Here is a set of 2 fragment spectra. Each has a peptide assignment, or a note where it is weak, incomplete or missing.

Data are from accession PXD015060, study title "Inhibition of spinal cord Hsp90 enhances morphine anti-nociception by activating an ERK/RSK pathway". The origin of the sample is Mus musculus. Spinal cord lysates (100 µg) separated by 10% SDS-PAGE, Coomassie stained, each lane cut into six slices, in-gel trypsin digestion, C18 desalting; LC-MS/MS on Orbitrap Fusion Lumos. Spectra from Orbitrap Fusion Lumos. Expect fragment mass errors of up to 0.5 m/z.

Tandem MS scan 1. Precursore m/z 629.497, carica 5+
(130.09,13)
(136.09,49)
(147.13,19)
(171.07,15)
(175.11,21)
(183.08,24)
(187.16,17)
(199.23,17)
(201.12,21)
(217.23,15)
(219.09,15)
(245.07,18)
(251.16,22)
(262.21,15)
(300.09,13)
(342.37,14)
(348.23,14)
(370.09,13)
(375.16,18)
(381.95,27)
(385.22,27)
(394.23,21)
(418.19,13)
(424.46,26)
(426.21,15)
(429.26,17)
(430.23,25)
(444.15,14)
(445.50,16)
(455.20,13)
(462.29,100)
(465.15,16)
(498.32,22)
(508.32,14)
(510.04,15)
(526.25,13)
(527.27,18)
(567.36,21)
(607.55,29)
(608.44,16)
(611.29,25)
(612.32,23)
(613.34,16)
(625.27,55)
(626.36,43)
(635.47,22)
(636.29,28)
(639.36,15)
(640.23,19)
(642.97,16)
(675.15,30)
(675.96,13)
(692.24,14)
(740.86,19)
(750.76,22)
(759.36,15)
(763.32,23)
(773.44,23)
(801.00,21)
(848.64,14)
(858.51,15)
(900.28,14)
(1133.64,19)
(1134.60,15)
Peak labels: -
Sequence: no confident match

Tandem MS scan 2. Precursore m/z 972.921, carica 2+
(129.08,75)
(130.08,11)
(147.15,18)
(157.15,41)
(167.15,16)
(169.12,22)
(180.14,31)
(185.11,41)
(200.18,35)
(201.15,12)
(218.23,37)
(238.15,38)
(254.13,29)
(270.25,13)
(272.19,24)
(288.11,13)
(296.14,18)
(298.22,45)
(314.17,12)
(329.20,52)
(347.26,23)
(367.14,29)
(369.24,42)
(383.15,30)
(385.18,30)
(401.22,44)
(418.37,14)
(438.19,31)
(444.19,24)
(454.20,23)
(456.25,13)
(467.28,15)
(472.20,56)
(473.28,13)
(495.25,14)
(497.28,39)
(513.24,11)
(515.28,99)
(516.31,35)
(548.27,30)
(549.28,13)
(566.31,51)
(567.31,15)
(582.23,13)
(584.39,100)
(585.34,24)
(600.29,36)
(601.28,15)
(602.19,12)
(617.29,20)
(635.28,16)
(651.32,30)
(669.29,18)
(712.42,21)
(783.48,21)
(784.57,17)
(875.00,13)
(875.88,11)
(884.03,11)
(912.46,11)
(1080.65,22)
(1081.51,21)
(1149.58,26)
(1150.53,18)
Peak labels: 129.08 (y1-18), 147.15 (y1), 157.15 (a2), 167.15 (b2-18), 185.11 (b2), 200.18 (y2-18), 218.23 (y2), 254.13 (b3-18), 272.19 (b3), 329.20 (y3-18), 347.26 (y3), 383.15 (b4-18), 401.22 (b4), 418.37 (y4), 444.19 (a5), 454.20 (b5-18), 472.20 (b5), 473.28 (b5 13C), 515.28 (y5), 516.31 (y5 13C), 582.23 (b6-18), 584.39 (y6-98), 585.34 (y6-98 13C), 600.29 (b6), 601.28 (b6 13C), 669.29 (b7-98), 712.42 (y7-98), 783.48 (y8-98), 912.46 (y9-98), 1080.65 (y11-98), 1081.51 (y10)
Sequence: SPSEAKS(ph)PAEAKS(ph)PAEAK
Est. probability: 99%
Elemental formula: C75H127N21O35P2
Intensity explained: 59%
Protein: Neurofilament heavy polypeptide (Nefh, P19246)